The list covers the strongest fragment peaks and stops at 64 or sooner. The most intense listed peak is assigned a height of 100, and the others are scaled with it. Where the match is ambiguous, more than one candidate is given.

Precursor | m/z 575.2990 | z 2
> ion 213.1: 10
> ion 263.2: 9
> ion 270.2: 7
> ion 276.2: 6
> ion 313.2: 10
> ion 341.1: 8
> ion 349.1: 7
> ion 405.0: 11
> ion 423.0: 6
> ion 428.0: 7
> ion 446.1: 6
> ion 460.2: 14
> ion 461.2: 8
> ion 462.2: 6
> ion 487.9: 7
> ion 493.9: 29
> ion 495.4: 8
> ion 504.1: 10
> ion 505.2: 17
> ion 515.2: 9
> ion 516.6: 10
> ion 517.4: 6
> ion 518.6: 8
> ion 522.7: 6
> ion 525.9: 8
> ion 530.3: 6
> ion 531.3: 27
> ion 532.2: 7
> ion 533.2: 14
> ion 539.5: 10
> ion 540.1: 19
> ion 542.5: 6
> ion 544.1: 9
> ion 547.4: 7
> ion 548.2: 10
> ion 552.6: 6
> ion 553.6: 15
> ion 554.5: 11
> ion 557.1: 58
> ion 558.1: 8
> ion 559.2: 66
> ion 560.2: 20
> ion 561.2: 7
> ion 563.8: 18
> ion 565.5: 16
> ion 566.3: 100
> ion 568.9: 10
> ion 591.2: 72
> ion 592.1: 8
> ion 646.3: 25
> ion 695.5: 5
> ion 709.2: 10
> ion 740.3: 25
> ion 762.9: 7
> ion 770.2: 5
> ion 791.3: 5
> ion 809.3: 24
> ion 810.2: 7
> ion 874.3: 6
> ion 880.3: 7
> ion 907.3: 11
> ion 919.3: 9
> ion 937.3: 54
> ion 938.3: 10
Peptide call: VLGAW(diox)SDLTR (prob. 90%)
Modified residues: dioxidation on W5
Formula: C50H80N14O17
Mass error: +0.7 ppm
Intensity explained: 50%
Cleavages seen: 7 of 9
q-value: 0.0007
Labelled peaks: 276.2: y2 | 504.1: y4 | 591.2: y5 | 809.3: y6 | 880.3: y7 | 937.3: y8 | 525.9: y9^2 | 213.1: b2 | 270.2: b3 | 341.1: b4 | 559.2: b5 | 646.3: b6 | 874.3: b8 | 791.3: y6-H2O | 313.2: a4 | 531.3: a5 | 566.3: prec-H2O^2 | 560.2: b5 iso1 | 592.1: y5 iso1 | 810.2: y6 iso1 | 938.3: y8 iso1

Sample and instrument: The sample was prepared from Escherichia coli. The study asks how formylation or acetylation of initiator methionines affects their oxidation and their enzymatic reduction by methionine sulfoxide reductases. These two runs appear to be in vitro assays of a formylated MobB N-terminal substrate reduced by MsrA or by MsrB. Experimental condition: method: C18 nanoLC, Orbitrap Fusion Lumos, positive mode, DDA CID. Peptides were generated by digestion with trypsin. Fragmentation | CID. Low-resolution MS/MS; allow 0.5 m/z on fragment masses.